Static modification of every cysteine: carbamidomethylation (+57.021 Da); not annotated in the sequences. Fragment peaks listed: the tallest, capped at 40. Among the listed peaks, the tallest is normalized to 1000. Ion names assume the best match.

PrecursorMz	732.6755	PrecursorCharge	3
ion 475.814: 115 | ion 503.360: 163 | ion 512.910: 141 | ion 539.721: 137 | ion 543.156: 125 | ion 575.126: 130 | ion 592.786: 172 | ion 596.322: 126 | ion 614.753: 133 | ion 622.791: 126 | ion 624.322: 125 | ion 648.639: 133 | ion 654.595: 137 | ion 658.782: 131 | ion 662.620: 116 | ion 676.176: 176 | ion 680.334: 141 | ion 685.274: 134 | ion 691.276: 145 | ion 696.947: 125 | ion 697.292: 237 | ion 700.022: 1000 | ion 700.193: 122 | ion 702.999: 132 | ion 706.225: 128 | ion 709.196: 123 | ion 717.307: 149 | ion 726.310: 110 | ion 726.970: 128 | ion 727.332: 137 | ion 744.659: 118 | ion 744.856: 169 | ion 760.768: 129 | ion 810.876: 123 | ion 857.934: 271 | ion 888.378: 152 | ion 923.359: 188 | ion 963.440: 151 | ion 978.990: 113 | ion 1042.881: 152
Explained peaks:
m/z 680.334: y12-H3PO4(2+)
m/z 744.856: y13-H3PO4(2+)
m/z 700.022: p-H3PO4(3+)
Matches:
1) AALEPKESRS[Phospho]PQQS[Phospho]AALPR, 0.35
2) AALEPKES[Phospho]RSPQQS[Phospho]AALPR, 0.10
3) AALEPKES[Phospho]RS[Phospho]PQQSAALPR, 0.10
The doubt is over which residue is modified.

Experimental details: The origin of the sample is Homo sapiens. Sample conditions: strain: HEK293T; material: cell lysate; extract: TiO2 phosphopeptide enrichment. The protease here was trypsin.